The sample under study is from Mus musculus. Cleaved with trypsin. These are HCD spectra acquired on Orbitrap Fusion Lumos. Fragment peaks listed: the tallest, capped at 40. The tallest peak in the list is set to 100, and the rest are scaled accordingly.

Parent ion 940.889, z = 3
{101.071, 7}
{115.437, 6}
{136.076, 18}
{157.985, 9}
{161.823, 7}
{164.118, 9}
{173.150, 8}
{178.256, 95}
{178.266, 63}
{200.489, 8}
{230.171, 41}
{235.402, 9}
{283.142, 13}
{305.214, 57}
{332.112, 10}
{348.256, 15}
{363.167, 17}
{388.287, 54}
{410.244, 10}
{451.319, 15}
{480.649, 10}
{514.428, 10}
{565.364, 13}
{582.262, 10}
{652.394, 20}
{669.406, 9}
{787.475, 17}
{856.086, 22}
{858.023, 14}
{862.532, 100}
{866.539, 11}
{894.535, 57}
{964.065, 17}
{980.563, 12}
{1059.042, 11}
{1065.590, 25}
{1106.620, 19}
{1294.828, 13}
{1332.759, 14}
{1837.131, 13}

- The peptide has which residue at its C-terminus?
  Lysine, K.

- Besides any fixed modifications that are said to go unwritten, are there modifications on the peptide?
  Yes, modified as follows: a TMTpro tag on K5, a TMTpro tag on K12 and a TMTpro tag on K17.

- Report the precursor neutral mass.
  Result 2819.645 Da; calc: (m/z − 1.00728) × 3.

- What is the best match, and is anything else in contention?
    YAQVK[TMTpro]PDGTYVK[TMTpro]PLSNK[TMTpro] [99%]

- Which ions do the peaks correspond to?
  - imm. Q, 101.071
- imm. Y, 136.076
- whole tag, 305.214
- b3, 363.167
- y1, 451.319
- y2, 565.364
- y3, 652.394
- y10²⁺, 858.023
- y5, 862.532
- a5, 866.539
- b5, 894.535
- y12²⁺, 964.065
- b7, 1106.620
- y6, 1294.828

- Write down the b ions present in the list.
  b3, b5 and b7.

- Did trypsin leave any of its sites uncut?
  No site was missed.

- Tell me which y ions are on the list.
  y1, y2, y3, y5, y6, y10 and y12.

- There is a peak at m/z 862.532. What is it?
  The m/z 862.532 peak is y5, meaning the last 5 residues (PLSNK), charge 1+.